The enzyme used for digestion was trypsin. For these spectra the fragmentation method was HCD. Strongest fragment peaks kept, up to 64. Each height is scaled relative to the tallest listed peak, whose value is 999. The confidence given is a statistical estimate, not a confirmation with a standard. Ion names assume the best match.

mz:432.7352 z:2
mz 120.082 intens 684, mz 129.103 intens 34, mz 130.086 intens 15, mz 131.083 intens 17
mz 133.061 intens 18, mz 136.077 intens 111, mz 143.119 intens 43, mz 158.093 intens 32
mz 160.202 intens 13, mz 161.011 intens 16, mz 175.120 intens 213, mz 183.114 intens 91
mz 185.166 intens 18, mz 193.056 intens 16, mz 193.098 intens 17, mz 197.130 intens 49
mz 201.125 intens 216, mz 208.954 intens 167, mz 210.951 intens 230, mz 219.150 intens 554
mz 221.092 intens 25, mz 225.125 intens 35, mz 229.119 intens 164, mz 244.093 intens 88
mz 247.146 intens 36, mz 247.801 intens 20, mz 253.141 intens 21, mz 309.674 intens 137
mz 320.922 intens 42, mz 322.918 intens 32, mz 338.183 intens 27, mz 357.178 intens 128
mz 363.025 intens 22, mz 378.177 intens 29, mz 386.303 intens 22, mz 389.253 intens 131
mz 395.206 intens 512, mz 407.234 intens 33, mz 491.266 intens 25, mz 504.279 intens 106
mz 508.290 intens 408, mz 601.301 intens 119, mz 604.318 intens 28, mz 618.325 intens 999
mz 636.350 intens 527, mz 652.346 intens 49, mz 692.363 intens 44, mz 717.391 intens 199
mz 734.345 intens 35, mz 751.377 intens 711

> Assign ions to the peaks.
175.12 y1 +R; 338.18 y2 +Y; 395.21 y3 +G; 508.29 y4 +L; 636.35 y5 +Q; 751.38 y6 +D; 229.12 b2 +LD; 357.18 b3 +Q; 158.09 y1-17; 378.18 y3-17; 491.27 y4-17; 734.35 y6-17; 201.13 a2; 193.10 internal GY-28; 221.09 internal GY; 244.09 internal DQ; 136.08 imm. Y

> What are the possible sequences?
LDQLGYR, confident, 99%